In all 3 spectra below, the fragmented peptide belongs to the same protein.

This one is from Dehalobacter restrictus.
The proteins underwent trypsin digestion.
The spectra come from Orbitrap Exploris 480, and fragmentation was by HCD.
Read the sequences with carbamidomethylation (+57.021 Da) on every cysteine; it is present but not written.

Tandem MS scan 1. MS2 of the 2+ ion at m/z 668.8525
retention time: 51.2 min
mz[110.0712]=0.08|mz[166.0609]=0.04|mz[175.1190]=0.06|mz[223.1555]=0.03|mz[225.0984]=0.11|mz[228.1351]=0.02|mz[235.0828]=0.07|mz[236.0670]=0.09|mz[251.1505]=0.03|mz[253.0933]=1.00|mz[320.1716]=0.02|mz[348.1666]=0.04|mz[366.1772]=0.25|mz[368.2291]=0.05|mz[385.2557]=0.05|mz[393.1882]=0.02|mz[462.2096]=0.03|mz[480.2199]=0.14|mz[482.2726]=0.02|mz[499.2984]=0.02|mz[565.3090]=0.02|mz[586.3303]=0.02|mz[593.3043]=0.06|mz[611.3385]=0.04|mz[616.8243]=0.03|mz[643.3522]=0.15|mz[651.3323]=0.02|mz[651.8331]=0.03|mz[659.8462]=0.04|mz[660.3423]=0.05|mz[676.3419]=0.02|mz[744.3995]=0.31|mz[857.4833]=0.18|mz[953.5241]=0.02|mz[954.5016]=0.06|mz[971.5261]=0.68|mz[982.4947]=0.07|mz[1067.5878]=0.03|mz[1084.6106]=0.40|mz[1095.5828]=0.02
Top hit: DHINLTGSNPLR
Match confidence: 0.99
Close rivals: none found
Matched peaks:
253.0933	b2
971.5261	y9
1084.6106	y10
744.3995	y7
366.1772	b3
857.4833	y8
643.3522	y6
480.2199	b4
225.0984	a2
110.0712	Imm-H
235.0828	b2-18
175.1190	y1
954.5016	y9-17
593.3043	b5
660.3423	prec-17^2+
368.2291	y3-17
385.2557	y3
348.1666	b3-18
611.3385	y11^2+
659.8462	prec-18^2+
251.1505	int(HI)
462.2096	b4-18
223.1555	int(HI-28)
1067.5878	y10-17
565.3090	a5
586.3303	y5
953.5241	y9-18
499.2984	y4
482.2726	y4-17
676.3419	b6-18
228.1351	int(IN)

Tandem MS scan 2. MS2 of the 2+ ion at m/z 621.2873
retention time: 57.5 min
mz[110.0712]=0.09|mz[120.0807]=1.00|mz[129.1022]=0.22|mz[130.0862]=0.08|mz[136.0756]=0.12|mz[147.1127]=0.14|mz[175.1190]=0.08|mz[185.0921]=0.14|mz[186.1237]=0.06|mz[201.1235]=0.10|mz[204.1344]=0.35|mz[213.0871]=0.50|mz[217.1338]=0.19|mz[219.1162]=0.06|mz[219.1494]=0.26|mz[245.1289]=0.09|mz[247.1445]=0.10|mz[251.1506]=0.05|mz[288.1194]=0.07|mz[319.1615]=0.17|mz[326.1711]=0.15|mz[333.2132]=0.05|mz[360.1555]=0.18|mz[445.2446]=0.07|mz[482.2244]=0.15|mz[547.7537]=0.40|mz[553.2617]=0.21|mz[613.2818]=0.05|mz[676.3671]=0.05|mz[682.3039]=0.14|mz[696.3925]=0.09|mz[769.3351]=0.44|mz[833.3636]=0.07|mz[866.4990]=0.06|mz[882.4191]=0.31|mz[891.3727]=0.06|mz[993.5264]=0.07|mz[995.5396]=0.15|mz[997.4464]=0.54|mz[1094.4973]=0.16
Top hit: FPDLSEAYDGK
Match confidence: 0.99
Close rivals: none found
Matched peaks:
120.0807	Imm-F
997.4464	y9
213.0871	int(PD)
769.3351	y7
547.7537	y10^2+
204.1344	y2
882.4191	y8
129.1022	y1-18
553.2617	y5
217.1338	a2
360.1555	b3
319.1615	y3
1094.4973	y10
326.1711	int(PDL)
482.2244	y4
147.1127	y1
185.0921	int(PD-28)
682.3039	y6
136.0756	Imm-Y
201.1235	int(LS)
245.1289	b2
130.0862	y1-17
288.1194	int(SEA)
186.1237	y2-18
613.2818	int(PDLSEA)
Probably co-isolated: FVEAVYTVSVK (2+, m/z 621.34): b2 247.1445, y3 333.2132, y6 696.3925, y8 866.4990, y9 995.5396

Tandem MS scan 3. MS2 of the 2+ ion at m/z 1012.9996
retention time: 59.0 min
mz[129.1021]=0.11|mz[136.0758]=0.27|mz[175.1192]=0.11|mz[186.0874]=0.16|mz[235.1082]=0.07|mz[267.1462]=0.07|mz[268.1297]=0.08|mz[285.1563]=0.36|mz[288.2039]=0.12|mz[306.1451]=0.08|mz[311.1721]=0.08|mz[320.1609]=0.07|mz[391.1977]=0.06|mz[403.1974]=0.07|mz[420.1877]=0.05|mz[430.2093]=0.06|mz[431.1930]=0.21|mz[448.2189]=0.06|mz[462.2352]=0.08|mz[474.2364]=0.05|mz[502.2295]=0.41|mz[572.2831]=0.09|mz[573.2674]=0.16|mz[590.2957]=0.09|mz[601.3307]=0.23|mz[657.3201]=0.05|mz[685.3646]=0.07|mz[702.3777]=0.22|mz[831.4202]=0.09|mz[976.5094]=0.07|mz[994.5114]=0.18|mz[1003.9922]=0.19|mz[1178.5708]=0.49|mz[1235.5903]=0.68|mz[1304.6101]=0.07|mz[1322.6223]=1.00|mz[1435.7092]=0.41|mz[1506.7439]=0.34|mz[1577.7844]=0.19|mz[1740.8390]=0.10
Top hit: QGVYAALSGPSYETPSEIR
Match confidence: 0.99
Close rivals: none found
Matched peaks:
1322.6223	y12
1235.5903	y11
1178.5708	y10
502.2295	b5-17
1435.7092	y13
285.1563	b3
1506.7439	y14
136.0758	Imm-Y
601.3307	y5
702.3777	y6
431.1930	b4-17
1003.9922	prec-18^2+
1577.7844	y15
573.2674	b6-17
186.0874	b2
288.2039	y2
175.1192	y1
1740.8390	y16
831.4202	y7
590.2957	b6
572.2831	b6-18
268.1297	b3-17
306.1451	int(YAA)
1304.6101	y12-18
267.1462	b3-18
320.1609	int(GVY)
235.1082	int(YA)
685.3646	b7-18
391.1977	int(GVYA)
430.2093	b4-18
448.2189	b4

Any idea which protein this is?
Purine nucleoside phosphorylase (GQ588_07020, A0A857DGG7).

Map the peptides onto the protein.
DHINLTGSNPLR (135-146), FPDLSEAYDGK (157-167), QGVYAALSGPSYETPSEIR (185-203).

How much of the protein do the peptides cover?
Of the 277 residues in the protein, the peptides cover 42, or 15%.